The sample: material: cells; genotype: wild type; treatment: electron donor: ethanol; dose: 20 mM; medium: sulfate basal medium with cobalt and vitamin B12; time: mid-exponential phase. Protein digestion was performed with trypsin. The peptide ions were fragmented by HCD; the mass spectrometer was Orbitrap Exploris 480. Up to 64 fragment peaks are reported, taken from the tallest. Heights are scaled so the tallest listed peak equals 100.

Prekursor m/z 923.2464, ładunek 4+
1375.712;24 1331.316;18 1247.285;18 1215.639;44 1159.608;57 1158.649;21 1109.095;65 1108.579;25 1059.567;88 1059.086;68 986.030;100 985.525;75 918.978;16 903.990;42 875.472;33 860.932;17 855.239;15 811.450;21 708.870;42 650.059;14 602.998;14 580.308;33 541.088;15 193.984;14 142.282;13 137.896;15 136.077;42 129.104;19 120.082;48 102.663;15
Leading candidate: DLVRETELRPADLIQGYFVVDTPDADFEKPIK [tentative]
Observed mass: 3688.956 Da
Fragment ions:
1375.712;24[?] 1331.316;18[?] 1247.285;18[?] 1215.639;44[b21^2+] 1159.608;57[y10] 1158.649;21[?] 1109.095;65[?] 1108.579;25[b19^2+] 1059.567;88[?] 1059.086;68[?] 986.030;100[b17^2+ M+1] 985.525;75[b17^2+] 918.978;16[prec-17^4+] 903.990;42[b16^2+] 875.472;33[b15^2+] 860.932;17[y15^2+] 855.239;15[?] 811.450;21[b14^2+] 708.870;42[?] 650.059;14[?] 602.998;14[b16^3+] 580.308;33[y10^2+] 541.088;15[?] 193.984;14[?] 142.282;13[?] 137.896;15[?] 136.077;42[imm(Y)] 129.104;19[y1-18] 120.082;48[imm(F)] 102.663;15[?]